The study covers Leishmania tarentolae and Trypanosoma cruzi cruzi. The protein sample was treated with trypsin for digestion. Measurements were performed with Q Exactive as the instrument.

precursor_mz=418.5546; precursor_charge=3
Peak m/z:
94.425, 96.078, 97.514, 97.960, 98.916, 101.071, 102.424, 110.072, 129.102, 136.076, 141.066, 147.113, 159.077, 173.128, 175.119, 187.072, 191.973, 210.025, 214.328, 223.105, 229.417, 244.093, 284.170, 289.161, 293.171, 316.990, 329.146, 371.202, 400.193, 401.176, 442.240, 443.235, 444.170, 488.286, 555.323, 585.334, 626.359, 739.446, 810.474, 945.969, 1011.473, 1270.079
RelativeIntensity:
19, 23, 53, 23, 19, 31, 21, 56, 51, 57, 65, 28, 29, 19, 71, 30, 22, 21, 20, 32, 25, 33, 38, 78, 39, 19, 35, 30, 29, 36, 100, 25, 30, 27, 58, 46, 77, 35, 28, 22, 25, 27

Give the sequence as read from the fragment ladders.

Since the precursor at m/z 418.5546 has charge 3+, its neutral mass is 1252.642 Da.

y fragments, read from the C-terminus, starting with one water and one proton (19.018):
y1 147.113: +128.095 = K
y2 284.170: +137.057 = H
y3 371.202: +87.032 = S
y4 442.240: +71.038 = A
y5 555.323: +113.083 = L/I
y6 626.359: +71.036 = A
y7 739.446: +113.087 = L/I
y8 810.474: +71.028 = A
Step from the last y ion to MH+: 443.18 = an open gap

b ions in order from the N-terminus, measured from a proton (1.007):
b? 187.072: +186.065 = a gap, perhaps W, or A + D, or E + G
b? 444.170: +257.098 = a gap, perhaps A + W, or C(+57.02) + P, or E + Q

Putting the steps together: <gap 186.065><gap 257.098>ALALASHK. This is not a full sequence. Any L could be I.

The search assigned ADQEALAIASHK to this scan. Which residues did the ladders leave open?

The gap of 186.065 is AD, calculated 186.064.
The gap of 257.098 is QE, calculated 257.101.
Total: 1252.641 Da calculated, 1252.642 Da from the precursor.

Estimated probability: 99%
Labelled peaks:
442.24: y4
626.36: y6
555.32: y5
110.07: imm H
129.10: y1-H2O
284.17: y2
739.45: y7
329.15: int. QEA
101.07: imm Q
371.20: y3
444.17: b4
187.07: b2
159.08: a2
147.11: y1
810.47: y8